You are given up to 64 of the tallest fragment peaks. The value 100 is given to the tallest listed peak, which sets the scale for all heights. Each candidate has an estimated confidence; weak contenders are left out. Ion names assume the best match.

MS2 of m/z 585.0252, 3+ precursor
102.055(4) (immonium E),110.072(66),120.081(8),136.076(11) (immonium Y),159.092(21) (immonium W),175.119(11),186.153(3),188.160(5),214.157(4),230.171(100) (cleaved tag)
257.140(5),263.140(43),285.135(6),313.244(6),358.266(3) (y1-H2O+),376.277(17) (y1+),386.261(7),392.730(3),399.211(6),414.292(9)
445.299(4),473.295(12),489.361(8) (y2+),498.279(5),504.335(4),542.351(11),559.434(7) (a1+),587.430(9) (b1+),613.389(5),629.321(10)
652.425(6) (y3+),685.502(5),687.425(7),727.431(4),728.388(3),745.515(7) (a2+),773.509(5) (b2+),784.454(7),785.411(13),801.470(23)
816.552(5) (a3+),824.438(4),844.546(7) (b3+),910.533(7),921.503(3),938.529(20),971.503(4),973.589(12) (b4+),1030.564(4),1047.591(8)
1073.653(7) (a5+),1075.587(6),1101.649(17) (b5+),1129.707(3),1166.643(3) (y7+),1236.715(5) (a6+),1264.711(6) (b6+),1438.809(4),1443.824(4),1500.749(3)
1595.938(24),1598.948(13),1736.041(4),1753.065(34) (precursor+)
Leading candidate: [+229.1629]-K[+229.1629]WAEQYLK[+229.1629] (near certain, 99%)
Theoretical neutral mass: 1752.0543 Da | From protein: Endoplasmic reticulum resident protein 29 (ERP29, P30040) | Location: 197-204 | Taxon: Homo sapiens | Observed mass: 1752.054 Da | Stretches of unproven order: none

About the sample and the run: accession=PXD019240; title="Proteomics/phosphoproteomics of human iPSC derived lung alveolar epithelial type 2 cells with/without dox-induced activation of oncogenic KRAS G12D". In terms of species, the sample is from Homo sapiens. Experimental condition: strain: iPSC line with NKX2-1 GFP and SFTPC tdTomato reporters; material: iPSC-derived alveolar epithelial type 2 cells; genotype: doxycycline-inducible KRAS G12D in AAVS1; extract: whole proteome; tmt mix: doxycycline vs vehicle. Cleavage enzyme: trypsin. Instrument for these spectra: Q Exactive HF-X. The software merged each recognised isotope cluster into one peak at charge 1.